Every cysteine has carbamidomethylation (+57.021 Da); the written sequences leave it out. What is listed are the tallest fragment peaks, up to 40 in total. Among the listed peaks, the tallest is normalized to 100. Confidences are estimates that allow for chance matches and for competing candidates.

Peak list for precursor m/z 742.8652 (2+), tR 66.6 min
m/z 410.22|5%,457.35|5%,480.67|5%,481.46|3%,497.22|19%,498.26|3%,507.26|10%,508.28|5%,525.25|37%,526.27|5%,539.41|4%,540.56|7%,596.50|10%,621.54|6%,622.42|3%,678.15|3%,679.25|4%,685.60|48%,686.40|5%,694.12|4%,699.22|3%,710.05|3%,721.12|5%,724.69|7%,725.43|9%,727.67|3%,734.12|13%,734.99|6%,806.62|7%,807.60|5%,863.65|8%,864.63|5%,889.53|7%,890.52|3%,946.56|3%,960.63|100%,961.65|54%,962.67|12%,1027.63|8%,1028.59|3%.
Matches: {"DGASGHPGPIGPP(+15.99)GPR": "less likely, 35%"}
Neutral mass: 1483.716 Da
Labelled peaks:
m/z 497.22: a6
m/z 507.26: b6-18
m/z 525.25: b6
m/z 526.27: b6 13C
m/z 539.41: y5
m/z 596.50: y6
m/z 621.54: y13^2
m/z 685.60: y15^2
m/z 734.12: prec-18^2
m/z 806.62: y8
m/z 863.65: y9
m/z 864.63: y9 13C
m/z 889.53: b10
m/z 890.52: b10 13C
m/z 946.56: b11
m/z 960.63: y10
m/z 961.65: y10 13C

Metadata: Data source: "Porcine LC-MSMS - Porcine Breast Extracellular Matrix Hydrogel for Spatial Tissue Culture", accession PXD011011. organism=Sus scrofa domesticus. Experimental condition: material: decellularized breast fatty tissue extracellular matrix. Proteins were cut into peptides with trypsin. Run on LTQ Orbitrap Elite. Fragment m/z values are accurate only to about 0.5.